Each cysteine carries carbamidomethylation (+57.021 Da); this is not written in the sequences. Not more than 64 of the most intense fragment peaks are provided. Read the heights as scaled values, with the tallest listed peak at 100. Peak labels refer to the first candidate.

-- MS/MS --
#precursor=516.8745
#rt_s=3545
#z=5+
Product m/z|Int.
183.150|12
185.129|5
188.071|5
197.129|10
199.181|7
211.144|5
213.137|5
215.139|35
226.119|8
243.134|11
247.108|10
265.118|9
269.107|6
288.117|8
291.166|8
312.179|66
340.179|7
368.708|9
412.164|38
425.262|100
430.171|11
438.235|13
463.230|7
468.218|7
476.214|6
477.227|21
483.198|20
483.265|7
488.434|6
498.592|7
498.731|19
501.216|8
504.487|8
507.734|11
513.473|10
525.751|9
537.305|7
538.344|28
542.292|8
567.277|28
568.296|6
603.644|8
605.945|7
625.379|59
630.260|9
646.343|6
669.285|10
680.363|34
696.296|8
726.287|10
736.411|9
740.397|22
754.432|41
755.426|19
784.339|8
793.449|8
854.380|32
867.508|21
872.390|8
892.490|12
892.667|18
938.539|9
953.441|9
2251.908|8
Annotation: 183.150 (internal PI-28); 185.129 (internal AL); 197.129 (internal VP); 211.144 (internal PI); 213.137 (y3^2); 215.139 (internal LE-28); 243.134 (internal LE); 265.118 (a2); 312.179 (y2); 368.708 (y6-18^2); 412.164 (b3-18); 425.262 (y3); 430.171 (b3); 477.227 (b9-18^2); 483.198 (b4-18); 501.216 (b4); 513.473 (precursor-17^5); 525.751 (b10-18^2); 537.305 (y13^3); 538.344 (y4); 625.379 (y5); 630.260 (b5); 646.343 (b12-18^2); 726.287 (b7-18); 736.411 (y6-18); 754.432 (y6); 854.380 (b8-18); 867.508 (y7); 872.390 (b8); 938.539 (y8); 953.441 (b9-18)
Best hit: EYHAEGGKVPIKWM[Oxidation]ALESILHR
P(correct): 99%
Competing matches: none
Formula: C117H182N32O32S
Theoretical neutral mass: 2579.3319 Da
Bond coverage: 12 of 21
From protein: Epidermal growth factor receptor (EGFR, P00533)

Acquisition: Sample species: Homo sapiens. Experimental condition: material: cells; genotype: EGFR S1039A; extract: EGFR immunoprecipitate; method: AP-MS, Q Exactive. enzyme=trypsin. Acquired with HCD fragmentation.